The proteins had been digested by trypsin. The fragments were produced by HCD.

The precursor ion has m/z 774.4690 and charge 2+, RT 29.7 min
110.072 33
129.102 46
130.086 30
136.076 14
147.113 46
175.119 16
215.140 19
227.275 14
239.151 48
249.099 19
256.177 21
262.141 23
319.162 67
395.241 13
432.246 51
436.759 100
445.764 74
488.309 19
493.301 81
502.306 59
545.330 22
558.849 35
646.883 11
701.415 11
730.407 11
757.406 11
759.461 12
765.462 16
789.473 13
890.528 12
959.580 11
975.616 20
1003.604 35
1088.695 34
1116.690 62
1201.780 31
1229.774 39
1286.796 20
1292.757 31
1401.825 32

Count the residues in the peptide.
14 residues.

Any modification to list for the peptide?
No reportable modification.

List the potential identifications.
1) VRPVHTVTLLLGDK (very high, 99%)

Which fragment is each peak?
110.072 -> H immonium | 129.102 -> y1-H2O | 130.086 -> y1-NH3 | 147.113 -> y1 | 215.140 -> internal TL | 239.151 -> b2-NH3 | 256.177 -> b2 | 262.141 -> y2 | 319.162 -> y3 | 395.241 -> b7²⁺ | 432.246 -> y4 | 436.759 -> b8-H2O²⁺ | 445.764 -> b8²⁺ | 493.301 -> b9-H2O²⁺ | 502.306 -> b9²⁺ | 545.330 -> y5 | 558.849 -> b10²⁺ | 646.883 -> y12²⁺ | 701.415 -> b13²⁺ | 759.461 -> y7 | 765.462 -> precursor-H2O²⁺ | 789.473 -> b7 | 890.528 -> b8 | 959.580 -> y9 | 975.616 -> a9 | 1003.604 -> b9 | 1088.695 -> a10 | 1116.690 -> b10 | 1201.780 -> a11 | 1229.774 -> b11 | 1286.796 -> b12 | 1292.757 -> y12 | 1401.825 -> b13